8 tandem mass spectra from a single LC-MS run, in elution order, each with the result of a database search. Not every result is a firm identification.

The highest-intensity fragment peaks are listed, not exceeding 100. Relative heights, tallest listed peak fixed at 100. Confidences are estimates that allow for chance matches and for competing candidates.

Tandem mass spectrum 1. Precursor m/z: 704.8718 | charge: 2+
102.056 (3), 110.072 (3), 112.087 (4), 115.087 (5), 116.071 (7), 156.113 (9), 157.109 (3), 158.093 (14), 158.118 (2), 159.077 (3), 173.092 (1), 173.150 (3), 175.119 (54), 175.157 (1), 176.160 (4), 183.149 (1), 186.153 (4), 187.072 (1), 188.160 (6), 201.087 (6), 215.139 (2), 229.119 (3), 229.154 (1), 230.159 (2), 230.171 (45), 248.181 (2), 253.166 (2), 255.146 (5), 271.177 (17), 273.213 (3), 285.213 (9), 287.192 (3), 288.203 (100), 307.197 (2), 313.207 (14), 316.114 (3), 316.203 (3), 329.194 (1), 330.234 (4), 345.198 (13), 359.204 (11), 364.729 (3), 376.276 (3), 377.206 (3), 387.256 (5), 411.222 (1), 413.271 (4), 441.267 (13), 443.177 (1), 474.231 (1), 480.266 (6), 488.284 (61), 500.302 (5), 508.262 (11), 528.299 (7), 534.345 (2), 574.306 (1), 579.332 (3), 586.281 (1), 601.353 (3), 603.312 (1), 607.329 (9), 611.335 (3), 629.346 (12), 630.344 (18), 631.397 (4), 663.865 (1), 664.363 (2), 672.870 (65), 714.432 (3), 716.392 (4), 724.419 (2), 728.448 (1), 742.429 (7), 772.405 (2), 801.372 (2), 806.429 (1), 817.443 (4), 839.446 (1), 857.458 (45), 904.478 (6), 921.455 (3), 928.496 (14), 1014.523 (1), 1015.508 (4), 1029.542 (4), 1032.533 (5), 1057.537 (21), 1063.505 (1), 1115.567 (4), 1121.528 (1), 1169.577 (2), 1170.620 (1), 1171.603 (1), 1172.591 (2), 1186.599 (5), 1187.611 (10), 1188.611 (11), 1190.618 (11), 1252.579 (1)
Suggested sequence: [TMT6plex]-M[Oxidation]QSTLDAEIR (very strong, 99%)
Assignments:
175.119 y1 +R
288.203 y2 +I
488.284 y4 +AE
603.312 y5 +D
716.392 y6 +L
817.443 y7 +T
904.478 y8 +S
1032.533 y9 +Q
377.206 b1 +[TMT6plex]-M[Oxidation]
806.429 b5
921.455 b6 +D
1121.528 b8 +AE
157.109 y1-H2O
158.093 y1-NH3
271.177 y2-NH3
586.281 y5-NH3
1014.523 y9-H2O
1015.508 y9-NH3
508.262 y9-NH3++
441.267 b2-CH4SO
528.299 b3-CH4SO
629.346 b4-CH4SO
742.429 b5-CH4SO
857.458 b6-CH4SO
928.496 b7-CH4SO
1057.537 b8-CH4SO
1170.620 b9-CH4SO
672.870 precursor-CH4SO++
316.114 internal DAE
102.056 immonium E
112.087 immonium R-NH3
230.171 cleaved tag

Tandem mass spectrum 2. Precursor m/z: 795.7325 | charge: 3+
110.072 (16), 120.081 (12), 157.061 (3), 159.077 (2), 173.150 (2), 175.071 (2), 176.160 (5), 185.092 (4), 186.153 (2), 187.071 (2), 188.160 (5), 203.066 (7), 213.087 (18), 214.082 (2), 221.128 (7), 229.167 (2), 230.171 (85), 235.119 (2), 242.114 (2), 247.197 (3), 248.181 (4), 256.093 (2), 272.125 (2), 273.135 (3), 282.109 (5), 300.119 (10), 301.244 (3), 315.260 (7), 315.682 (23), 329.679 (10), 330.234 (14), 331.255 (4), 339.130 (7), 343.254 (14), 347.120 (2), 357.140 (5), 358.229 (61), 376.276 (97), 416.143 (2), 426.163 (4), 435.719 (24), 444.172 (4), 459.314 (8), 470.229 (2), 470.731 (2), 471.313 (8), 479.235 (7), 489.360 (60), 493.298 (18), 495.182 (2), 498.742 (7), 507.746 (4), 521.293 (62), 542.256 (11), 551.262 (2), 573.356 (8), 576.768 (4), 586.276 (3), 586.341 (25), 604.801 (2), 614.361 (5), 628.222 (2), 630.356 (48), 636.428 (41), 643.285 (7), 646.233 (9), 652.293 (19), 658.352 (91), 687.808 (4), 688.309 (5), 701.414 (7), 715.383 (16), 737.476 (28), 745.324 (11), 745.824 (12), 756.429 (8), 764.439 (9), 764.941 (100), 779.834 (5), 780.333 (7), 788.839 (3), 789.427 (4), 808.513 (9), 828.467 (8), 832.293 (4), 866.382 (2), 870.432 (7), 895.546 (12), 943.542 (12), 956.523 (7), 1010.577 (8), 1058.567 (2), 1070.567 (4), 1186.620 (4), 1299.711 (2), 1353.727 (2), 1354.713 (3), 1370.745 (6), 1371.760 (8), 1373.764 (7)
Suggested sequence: [TMT6plex]-QYHPDSGSSDADSATFIK[TMT6plex] as its M+1 isotope (very strong, 99%)
Assignments:
376.276 y1 +K[TMT6plex]
489.360 y2 +I
636.428 y3 +F
737.476 y4 +T
808.513 y5 +A
895.546 y6 +S
1010.577 y7 +D
358.229 b1 +[TMT6plex]-Q
521.293 b2 +Y
658.352 b3 +H
329.679 b3++
870.432 b5 +PD
435.719 b5++
479.235 b6++ +S
507.746 b7++ +G
551.262 b8++ +S
652.293 b10++ +SD
687.808 b11++ +A
745.324 b12++ +D
788.839 b13++ +S
470.229 b6-H2O++
498.742 b7-H2O++
542.256 b8-H2O++
643.285 b10-H2O++
779.834 b13-H2O++
780.333 b13-NH3++
330.234 a1
493.298 a2
630.356 a3
157.061 internal SS-H2O
159.077 internal SA
175.071 internal SS
185.092 internal PD-CO
187.071 internal DA
203.066 internal DS
213.087 internal PD
235.119 internal HP
282.109 internal PDS-H2O
300.119 internal PDS
347.120 internal DSGS
357.140 internal PDSG
444.172 internal PDSGS
110.072 immonium H
120.081 immonium F
230.171 cleaved tag
470.731 b6-H2O++ M+1
688.309 b11++ M+1
745.824 b12++ M+1

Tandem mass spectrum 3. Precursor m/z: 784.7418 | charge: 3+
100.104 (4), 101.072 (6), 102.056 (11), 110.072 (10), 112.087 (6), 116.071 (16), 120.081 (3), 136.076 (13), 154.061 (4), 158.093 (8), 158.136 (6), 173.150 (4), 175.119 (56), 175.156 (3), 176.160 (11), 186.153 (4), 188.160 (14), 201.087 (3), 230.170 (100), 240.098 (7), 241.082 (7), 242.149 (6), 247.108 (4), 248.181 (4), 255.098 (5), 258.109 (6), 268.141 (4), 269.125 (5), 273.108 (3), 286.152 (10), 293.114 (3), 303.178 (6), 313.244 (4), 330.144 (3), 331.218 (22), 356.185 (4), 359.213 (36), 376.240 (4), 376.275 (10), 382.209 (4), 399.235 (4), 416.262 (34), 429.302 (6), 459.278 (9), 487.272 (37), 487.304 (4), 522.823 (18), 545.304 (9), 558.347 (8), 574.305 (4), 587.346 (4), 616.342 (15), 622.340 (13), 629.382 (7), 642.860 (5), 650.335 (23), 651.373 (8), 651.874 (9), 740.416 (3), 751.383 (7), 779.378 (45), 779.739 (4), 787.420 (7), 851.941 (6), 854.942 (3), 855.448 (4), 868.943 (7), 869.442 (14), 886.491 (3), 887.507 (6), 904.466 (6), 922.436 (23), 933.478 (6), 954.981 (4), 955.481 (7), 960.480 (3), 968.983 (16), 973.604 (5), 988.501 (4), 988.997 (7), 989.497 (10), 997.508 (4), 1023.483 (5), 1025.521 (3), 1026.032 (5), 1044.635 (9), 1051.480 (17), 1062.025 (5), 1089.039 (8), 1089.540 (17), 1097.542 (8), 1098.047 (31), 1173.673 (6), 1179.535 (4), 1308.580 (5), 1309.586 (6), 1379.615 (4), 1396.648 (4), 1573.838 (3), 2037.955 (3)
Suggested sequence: [TMT6plex]-EQYEE[Methyl]EQEAK[TMT6plex]AELQR (strong, 90%)
Assignments:
175.119 y1 +R
303.178 y2 +Q
416.262 y3 +L
545.304 y4 +E
616.342 y5 +A
973.604 y6 +K[TMT6plex]
487.304 y6++
1044.635 y7 +A
522.823 y7++
1173.673 y8 +E
587.346 y8++
651.373 y9++ +Q
1573.838 y11 +E[Methyl]E
787.420 y11++
851.941 y12++ +E
933.478 y13++ +Y
997.508 y14++ +Q
359.213 b1 +[TMT6plex]-E
487.272 b2 +Q
650.335 b3 +Y
779.378 b4 +E
922.436 b5 +E[Methyl]
1051.480 b6 +E
1179.535 b7 +Q
1308.580 b8 +E
1379.615 b9 +A
868.943 b10++ +K[TMT6plex]
904.466 b11++ +A
968.983 b12++ +E
1025.521 b13++ +L
158.093 y1-NH3
286.152 y2-NH3
399.235 y3-NH3
642.860 y9-NH3++
988.501 y14-H2O++
988.997 y14-NH3++
331.218 a1
459.278 a2
622.340 a3
751.383 a4
1023.483 a6
201.087 internal EA
240.098 internal EQ-H2O
242.149 internal LQ
255.098 internal EE[Methyl]-H2O
258.109 internal EQ
273.108 internal EE[Methyl]
293.114 internal YE
429.302 internal AK[TMT6plex]
558.347 internal EAK[TMT6plex]
629.382 internal EAK[TMT6plex]A
101.072 immonium Q
102.056 immonium E
112.087 immonium R-NH3
136.076 immonium Y
230.170 cleaved tag
651.874 y9++ M+1
869.442 b10++ M+1
989.497 y14-NH3++ M+1
1309.586 b8 M+1

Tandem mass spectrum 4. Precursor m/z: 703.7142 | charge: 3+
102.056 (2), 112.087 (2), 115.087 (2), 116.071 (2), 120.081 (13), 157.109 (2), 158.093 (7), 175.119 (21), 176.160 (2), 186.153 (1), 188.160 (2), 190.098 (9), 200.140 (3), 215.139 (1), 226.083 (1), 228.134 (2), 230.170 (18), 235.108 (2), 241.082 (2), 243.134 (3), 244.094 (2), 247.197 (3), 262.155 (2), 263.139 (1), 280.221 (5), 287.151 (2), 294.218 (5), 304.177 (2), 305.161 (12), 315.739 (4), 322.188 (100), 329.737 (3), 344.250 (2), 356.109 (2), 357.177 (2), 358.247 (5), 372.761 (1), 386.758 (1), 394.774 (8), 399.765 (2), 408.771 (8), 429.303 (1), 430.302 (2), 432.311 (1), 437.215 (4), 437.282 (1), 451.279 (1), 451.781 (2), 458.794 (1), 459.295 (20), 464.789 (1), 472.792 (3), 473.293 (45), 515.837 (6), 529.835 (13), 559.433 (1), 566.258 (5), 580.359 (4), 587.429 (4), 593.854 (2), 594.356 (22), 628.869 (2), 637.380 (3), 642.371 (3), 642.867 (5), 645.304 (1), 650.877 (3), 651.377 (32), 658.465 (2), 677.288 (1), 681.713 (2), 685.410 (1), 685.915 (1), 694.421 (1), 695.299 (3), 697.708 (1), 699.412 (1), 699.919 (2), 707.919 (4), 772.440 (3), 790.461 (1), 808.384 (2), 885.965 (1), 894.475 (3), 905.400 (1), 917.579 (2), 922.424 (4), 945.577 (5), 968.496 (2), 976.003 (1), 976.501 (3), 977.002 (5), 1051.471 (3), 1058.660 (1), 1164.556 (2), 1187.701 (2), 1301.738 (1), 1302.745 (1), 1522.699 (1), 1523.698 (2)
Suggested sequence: [TMT6plex]-K[TMT6plex]AGTQ[Deamidated]IENIEEDFR (very strong, 99%)
Assignments:
175.119 y1 +R
322.188 y2 +F
437.215 y3 +D
566.258 y4 +E
695.299 y5 +E
808.384 y6 +I
922.424 y7 +N
1051.471 y8 +E
1164.556 y9 +I
1522.699 y13
587.429 b1 +[TMT6plex]-K[TMT6plex]
294.218 b1++
658.465 b2 +A
329.737 b2++
358.247 b3++ +G
408.771 b4++ +T
945.577 b5 +Q[Deamidated]
473.293 b5++
1058.660 b6 +I
529.835 b6++
1187.701 b7 +E
594.356 b7++
1301.738 b8 +N
651.377 b8++
707.919 b9++ +I
772.440 b10++ +E
894.475 b12++ +ED
157.109 y1-H2O
158.093 y1-NH3
304.177 y2-H2O
305.161 y2-NH3
677.288 y5-H2O
905.400 y7-NH3
399.765 b4-H2O++
642.371 b8-H2O++
642.867 b8-NH3++
699.412 b9-NH3++
885.965 b12-NH3++
559.433 a1
917.579 a5
697.708 precursor-H2O+++
200.140 internal NI-CO
215.139 internal Q[Deamidated]I-CO
226.083 internal EN-H2O
228.134 internal NI
243.134 internal Q[Deamidated]I
244.094 internal EN
357.177 internal IEN
102.056 immonium E
112.087 immonium R-NH3
120.081 immonium F
230.170 cleaved tag
699.919 b9-NH3++ M+1
1302.745 b8 M+1
1523.698 y13 M+1

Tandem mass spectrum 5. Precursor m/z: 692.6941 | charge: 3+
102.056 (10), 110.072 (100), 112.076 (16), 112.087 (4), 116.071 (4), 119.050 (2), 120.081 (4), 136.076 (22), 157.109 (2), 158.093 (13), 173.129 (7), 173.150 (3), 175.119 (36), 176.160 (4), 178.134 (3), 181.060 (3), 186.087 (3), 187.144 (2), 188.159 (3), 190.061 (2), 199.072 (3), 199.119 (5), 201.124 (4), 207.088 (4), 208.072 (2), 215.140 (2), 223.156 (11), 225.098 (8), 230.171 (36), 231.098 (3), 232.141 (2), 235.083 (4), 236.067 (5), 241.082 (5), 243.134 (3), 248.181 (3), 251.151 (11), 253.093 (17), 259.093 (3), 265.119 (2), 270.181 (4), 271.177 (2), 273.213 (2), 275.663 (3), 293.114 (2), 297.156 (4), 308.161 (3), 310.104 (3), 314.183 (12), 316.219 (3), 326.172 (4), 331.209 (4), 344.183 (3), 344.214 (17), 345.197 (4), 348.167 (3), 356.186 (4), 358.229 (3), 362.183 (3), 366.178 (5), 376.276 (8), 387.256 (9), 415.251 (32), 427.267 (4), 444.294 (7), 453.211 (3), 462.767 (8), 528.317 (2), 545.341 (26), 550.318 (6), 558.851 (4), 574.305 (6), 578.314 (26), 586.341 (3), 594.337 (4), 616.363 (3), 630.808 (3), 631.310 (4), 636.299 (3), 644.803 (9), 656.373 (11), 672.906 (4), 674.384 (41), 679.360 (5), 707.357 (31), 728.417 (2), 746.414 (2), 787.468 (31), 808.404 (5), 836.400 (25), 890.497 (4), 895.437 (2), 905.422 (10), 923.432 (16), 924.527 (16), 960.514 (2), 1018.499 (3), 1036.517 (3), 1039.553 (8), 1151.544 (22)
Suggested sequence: [TMT6plex]-NAYEESLDHLETLRR as its M+1 isotope (strong, 90%)
Assignments:
175.119 y1 +R
344.214 b1 +[TMT6plex]-N
415.251 b2 +A
578.314 b3 +Y
707.357 b4 +E
836.400 b5 +E
923.432 b6 +S
1036.517 b7 +L
1151.544 b8 +D
644.803 b9++ +H
157.109 y1-H2O
158.093 y1-NH3
905.422 b6-H2O
1018.499 b7-H2O
316.219 a1
387.256 a2
550.318 a3
679.360 a4
808.404 a5
895.437 a6
173.129 internal SL-CO
187.144 internal TL-CO
201.124 internal SL
215.140 internal TL
223.156 internal HL-CO
225.098 internal DH-CO
231.098 internal ET
241.082 internal EE-H2O
243.134 internal LE
251.151 internal HL
253.093 internal DH
259.093 internal EE
265.119 internal YE-CO
293.114 internal YE
326.172 internal LET-H2O
344.183 internal LET
366.178 internal LDH
453.211 internal SLDH
102.056 immonium E
110.072 immonium H
112.087 immonium R-NH3
136.076 immonium Y
230.171 cleaved tag

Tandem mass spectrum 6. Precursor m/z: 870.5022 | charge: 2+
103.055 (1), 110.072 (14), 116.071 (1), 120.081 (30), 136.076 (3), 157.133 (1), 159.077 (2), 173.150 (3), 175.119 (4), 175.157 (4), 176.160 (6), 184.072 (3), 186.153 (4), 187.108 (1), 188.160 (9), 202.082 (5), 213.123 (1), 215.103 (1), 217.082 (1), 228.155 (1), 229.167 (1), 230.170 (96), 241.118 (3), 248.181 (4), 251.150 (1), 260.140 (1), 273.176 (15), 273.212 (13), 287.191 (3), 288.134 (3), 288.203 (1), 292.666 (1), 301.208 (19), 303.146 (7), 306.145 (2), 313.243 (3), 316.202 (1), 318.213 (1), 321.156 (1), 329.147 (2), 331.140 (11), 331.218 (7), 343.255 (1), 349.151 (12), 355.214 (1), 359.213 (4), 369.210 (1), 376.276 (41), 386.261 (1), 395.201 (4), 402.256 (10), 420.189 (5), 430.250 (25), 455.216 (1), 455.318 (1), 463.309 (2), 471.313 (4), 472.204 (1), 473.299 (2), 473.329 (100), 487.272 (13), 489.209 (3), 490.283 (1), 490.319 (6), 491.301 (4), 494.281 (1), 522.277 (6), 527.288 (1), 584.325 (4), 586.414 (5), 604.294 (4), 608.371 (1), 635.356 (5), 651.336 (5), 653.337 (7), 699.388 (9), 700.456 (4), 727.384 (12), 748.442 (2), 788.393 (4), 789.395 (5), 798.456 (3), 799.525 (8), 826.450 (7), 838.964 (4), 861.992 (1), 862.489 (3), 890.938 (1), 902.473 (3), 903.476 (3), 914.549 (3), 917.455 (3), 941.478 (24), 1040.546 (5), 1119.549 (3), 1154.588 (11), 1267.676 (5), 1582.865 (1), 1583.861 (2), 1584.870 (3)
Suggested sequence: [TMT6plex]-AEGPE[Methyl]VDVNLPK[TMT6plex] (strong, 90%)
Assignments:
376.276 y1 +K[TMT6plex]
473.329 y2 +P
586.414 y3 +L
700.456 y4 +N
799.525 y5 +V
914.549 y6 +D
301.208 b1 +[TMT6plex]-A
430.250 b2 +E
487.272 b3 +G
584.325 b4 +P
727.384 b5 +E[Methyl]
826.450 b6 +V
941.478 b7 +D
1040.546 b8 +V
1154.588 b9 +N
1267.676 b10 +L
455.318 y2-H2O
273.212 a1
402.256 a2
699.388 a5
798.456 a6
861.992 precursor-NH3++
187.108 internal VD-CO
213.123 internal PE[Methyl]-CO
215.103 internal VD
241.118 internal PE[Methyl]
329.147 internal DVN
455.216 internal PE[Methyl]VD
230.170 cleaved tag

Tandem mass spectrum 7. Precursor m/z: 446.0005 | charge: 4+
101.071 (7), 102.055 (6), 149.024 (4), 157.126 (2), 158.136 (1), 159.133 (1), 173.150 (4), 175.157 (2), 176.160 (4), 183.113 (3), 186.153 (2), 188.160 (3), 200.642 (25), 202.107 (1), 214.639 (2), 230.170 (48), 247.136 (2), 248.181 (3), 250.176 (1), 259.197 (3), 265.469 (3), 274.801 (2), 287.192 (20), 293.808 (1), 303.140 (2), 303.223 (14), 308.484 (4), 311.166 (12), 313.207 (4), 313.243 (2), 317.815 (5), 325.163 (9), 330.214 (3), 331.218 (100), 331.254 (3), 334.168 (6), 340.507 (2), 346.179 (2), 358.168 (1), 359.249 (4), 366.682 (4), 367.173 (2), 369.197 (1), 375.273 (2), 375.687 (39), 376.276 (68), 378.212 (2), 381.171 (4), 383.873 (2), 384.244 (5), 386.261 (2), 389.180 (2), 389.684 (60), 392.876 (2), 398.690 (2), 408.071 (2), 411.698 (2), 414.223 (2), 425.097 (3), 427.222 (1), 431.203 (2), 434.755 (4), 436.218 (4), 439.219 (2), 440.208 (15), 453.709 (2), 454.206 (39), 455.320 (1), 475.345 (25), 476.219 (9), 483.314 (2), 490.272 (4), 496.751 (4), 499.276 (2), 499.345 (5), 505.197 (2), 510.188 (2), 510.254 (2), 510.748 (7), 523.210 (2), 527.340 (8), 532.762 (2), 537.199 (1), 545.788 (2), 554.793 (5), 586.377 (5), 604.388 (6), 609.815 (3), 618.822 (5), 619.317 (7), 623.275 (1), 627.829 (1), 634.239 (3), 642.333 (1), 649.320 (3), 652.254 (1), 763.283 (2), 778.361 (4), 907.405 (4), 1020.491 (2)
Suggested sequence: no peptide assigned

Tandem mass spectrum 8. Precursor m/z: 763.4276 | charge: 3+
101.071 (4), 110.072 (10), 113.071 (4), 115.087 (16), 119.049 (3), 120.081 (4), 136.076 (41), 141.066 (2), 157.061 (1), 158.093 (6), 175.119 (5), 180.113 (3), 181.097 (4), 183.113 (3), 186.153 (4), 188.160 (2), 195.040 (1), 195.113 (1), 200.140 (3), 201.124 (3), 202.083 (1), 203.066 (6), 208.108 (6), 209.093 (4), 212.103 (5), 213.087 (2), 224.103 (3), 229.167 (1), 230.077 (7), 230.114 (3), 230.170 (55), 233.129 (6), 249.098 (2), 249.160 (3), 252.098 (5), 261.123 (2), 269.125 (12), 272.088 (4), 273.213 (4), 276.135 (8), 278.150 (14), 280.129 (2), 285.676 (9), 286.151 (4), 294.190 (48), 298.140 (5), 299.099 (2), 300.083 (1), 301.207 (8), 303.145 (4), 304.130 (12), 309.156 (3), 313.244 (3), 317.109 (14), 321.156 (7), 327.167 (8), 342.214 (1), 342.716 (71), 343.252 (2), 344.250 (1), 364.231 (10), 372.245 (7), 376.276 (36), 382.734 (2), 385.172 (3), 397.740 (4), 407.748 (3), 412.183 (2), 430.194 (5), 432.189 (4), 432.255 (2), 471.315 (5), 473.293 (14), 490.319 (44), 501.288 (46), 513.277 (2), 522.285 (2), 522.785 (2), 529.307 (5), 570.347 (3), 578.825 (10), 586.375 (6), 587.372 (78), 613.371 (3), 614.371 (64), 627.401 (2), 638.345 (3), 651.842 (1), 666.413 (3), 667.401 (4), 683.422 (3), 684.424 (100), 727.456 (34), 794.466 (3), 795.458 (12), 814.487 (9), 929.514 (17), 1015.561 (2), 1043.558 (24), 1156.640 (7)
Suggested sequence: [TMT6plex]-AAEILSDNIYRQ[Deamidated]PPNK[TMT6plex] (moderate, 75%) or [TMT6plex]-AAEILSDNIYRQPPNK[TMT6plex] as its M+1 isotope (very weak, 15%)
Either deamidation, or the instrument picked a heavier isotope.
Assignments, taking the likeliest candidate:
376.276 y1 +K[TMT6plex]
490.319 y2 +N
587.372 y3 +P
294.190 y3++
684.424 y4 +P
342.716 y4++
301.207 b1 +[TMT6plex]-A
372.245 b2 +A
501.288 b3 +E
614.371 b4 +I
727.456 b5 +L
814.487 b6 +S
929.514 b7 +D
1043.558 b8 +N
1156.640 b9 +I
570.347 y3-NH3
285.676 y3-NH3++
666.413 y4-H2O
667.401 y4-NH3
273.213 a1
344.250 a2
473.293 a3
586.375 a4
1015.561 a8
183.113 internal LS-H2O
195.113 internal PP
201.124 internal LS
202.083 internal DN-CO
203.066 internal SD
212.103 internal PN
230.077 internal DN
286.151 internal RQ[Deamidated]
299.099 internal SDN-H2O
309.156 internal PPN
317.109 internal SDN
430.194 internal LSDN
136.076 immonium Y
230.170 cleaved tag

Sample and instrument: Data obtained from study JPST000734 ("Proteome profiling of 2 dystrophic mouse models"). The specimen is from Mus musculus. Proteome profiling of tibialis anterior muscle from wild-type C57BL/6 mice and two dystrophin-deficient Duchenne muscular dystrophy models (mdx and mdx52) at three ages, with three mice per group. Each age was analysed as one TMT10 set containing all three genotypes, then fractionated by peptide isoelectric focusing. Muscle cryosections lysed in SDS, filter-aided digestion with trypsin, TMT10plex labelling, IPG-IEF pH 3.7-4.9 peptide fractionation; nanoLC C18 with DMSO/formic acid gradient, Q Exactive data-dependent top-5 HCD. The sample: strain: C57BL/6 background; material: tibialis anterior muscle; health: mixed: healthy and Duchenne muscular dystrophy models; time: 80 weeks of age; multiplexed genotypes: wild type, mdx, mdx52 (3 mice each); fraction: IEF fraction 38. Digestion enzyme: trypsin. MS/MS on Q Exactive, fragmentation by HCD.